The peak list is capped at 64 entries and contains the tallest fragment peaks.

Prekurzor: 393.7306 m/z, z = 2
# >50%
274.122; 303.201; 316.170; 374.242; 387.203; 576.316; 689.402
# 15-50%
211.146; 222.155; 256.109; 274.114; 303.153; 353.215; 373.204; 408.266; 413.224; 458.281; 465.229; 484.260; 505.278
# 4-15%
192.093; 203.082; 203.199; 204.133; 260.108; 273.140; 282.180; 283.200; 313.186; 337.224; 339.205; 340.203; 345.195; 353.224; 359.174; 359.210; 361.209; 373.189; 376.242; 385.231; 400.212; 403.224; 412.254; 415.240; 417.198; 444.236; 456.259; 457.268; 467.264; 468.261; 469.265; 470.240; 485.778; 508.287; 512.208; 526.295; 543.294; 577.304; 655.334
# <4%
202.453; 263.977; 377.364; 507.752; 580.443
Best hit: PLAMAVGK
How sure: high
PTMs: none
Elemental formula: C35H63N9O9S
Calculated monoisotopic mass: 785.4469 Da
Share of listed intensity explained: 56%
Protein: Acetylornithine aminotransferase 2 (argD2, Q9A652)
Residues: 288-295
Taxon: Caulobacter vibrioides
Observed mass: 785.447 Da
Termini: one end was not made by the enzyme
Order not fixed by the main ion series: G7-K8
Explained peaks:
y2: 204.13
b2: 211.15
int AMA: 274.12
b3: 282.18
y3: 303.20
int LAM: 316.17
int MAVG: 359.17
int AMAV: 373.19
y4: 374.24
int LAMA: 387.20
b4: 413.22
b5: 484.26
y5: 505.28
y6: 576.32
y7: 689.40

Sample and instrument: Material from Caulobacter vibrioides NA1000 was analysed. The sample: strain: NA1000; material: whole cells. Enzyme used for proteolysis: trypsin. MS instrument: timsTOF Pro.